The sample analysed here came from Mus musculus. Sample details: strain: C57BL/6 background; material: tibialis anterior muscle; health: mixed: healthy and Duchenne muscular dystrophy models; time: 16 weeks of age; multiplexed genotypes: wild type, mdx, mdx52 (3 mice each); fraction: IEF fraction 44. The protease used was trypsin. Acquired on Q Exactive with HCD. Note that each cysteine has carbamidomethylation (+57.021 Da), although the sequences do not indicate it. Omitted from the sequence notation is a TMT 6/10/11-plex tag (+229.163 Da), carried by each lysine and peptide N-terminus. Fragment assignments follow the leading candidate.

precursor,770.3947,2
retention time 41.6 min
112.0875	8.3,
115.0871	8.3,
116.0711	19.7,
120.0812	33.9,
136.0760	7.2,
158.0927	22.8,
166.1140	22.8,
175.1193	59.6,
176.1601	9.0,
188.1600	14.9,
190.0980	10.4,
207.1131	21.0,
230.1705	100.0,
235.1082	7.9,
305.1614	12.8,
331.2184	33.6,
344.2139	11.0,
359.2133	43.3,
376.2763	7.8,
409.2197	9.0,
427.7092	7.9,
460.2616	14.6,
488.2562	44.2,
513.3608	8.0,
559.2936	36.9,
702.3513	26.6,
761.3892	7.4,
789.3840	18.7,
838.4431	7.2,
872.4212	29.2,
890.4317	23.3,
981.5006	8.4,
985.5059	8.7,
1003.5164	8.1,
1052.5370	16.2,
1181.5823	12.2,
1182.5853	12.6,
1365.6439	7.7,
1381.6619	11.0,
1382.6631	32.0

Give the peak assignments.
175.1193 -> y1+ | 409.2197 -> y3+ | 838.4431 -> y7+ | 981.5006 -> y8+ | 1052.5370 -> y9+ | 1181.5823 -> y10+ | 359.2133 -> b1+ | 488.2562 -> b2+ | 559.2936 -> b3+ | 702.3513 -> b4+ | 789.3840 -> b5+ | 890.4317 -> b6+ | 1003.5164 -> b7+ | 158.0927 -> y1-NH3+ | 305.1614 -> y2-NH3+ | 872.4212 -> b6-H2O+ | 985.5059 -> b7-H2O+ | 331.2184 -> a1+ | 460.2616 -> a2+ | 761.3892 -> precursor-H2O++ | 207.1131 -> int SF-CO | 235.1082 -> int SF | 112.0875 -> immonium R-NH3 | 120.0812 -> immonium F | 230.1705 -> intact tag | 1182.5853 -> y10+ 13C

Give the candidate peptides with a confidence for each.
1. EEAE(me)STLQSFR: strong, 90%

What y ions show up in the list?
y1, y3, y7, y8, y9 and y10.